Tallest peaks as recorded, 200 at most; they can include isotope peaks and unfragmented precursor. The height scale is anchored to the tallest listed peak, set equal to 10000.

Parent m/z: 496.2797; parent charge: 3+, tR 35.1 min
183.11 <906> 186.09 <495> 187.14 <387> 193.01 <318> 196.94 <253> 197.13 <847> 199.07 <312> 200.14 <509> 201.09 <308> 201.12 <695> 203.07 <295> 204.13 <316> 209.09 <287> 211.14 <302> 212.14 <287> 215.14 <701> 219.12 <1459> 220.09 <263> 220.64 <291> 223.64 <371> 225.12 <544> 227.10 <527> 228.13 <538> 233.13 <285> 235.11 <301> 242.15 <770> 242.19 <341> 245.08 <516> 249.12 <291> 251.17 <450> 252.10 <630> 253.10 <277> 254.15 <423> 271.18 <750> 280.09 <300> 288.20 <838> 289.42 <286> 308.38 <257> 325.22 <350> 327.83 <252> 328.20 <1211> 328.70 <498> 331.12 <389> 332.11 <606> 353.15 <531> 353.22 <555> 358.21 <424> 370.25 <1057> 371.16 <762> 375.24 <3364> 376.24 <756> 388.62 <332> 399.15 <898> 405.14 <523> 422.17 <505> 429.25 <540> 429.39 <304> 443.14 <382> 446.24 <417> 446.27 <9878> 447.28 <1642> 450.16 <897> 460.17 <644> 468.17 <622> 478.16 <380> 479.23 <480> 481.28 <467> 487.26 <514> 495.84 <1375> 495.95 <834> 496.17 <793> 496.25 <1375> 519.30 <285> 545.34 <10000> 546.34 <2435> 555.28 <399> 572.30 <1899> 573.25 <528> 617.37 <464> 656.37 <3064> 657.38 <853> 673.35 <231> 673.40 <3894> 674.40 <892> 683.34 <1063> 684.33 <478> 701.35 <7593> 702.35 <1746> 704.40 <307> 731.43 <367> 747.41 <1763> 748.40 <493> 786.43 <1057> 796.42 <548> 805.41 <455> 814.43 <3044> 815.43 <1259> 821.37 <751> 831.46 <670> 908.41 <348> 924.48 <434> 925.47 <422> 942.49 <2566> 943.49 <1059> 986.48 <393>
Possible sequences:
- KLQSDELQVASIR	very high
Modified residues: none
Formula: C63H111N19O22
Theoretical neutral mass: 1485.8151 Da
Precursor mass error: +1.5 ppm
Intensity explained: 70%
Bonds covered: 9 of 12
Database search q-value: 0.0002
Protein's organism: Chlorobaculum tepidum
Measured neutral mass: 1485.817 Da
Residues whose order the peaks leave open: K1-L2, S4-D5, I12-R13
Matched peaks:
545.34  y5
446.27  y4
701.35  b6
673.40  y6
375.24  y3
656.37  y6-NH3
814.43  b7
942.49  b8
546.34  y5 isotope
572.30  b5
702.35  b6 isotope
447.28  y4 isotope
815.43  b7 isotope
328.20  y6-H2O 2+
683.34  b6-H2O
943.49  b8 isotope
370.25  b3
786.43  a7
183.11  int. SI-H2O
674.40  y6 isotope
657.38  y6-NH3 isotope
288.20  y2
242.15  int. LQ
376.24  y3 isotope
271.18  y2-NH3
201.12  int. SI
460.17  int. QSDE
332.11  int. SDE
353.22  b3-NH3
796.42  b7-H2O
429.25  y4-NH3
228.13  int. QV
245.08  int. DE
200.14  int. QV-CO
328.70  y6-H2O 2+ isotope
924.48  b8-H2O
358.21  y3-NH3
925.47  b8-NH3
555.28  b5-NH3
331.12  int. QSD
223.64  y4 2+
242.19  b2
203.07  int. SD
673.35  a6

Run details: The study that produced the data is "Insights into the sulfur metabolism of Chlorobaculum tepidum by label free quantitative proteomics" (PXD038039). Species: Chlorobaculum tepidum TLS. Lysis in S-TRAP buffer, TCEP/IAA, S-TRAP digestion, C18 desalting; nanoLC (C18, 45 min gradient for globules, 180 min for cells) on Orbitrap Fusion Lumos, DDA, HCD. Sample conditions: material: extracellular sulfur globules; time: 40 hours post incubation. Proteins were proteolysed with trypsin. Dissociation method: HCD.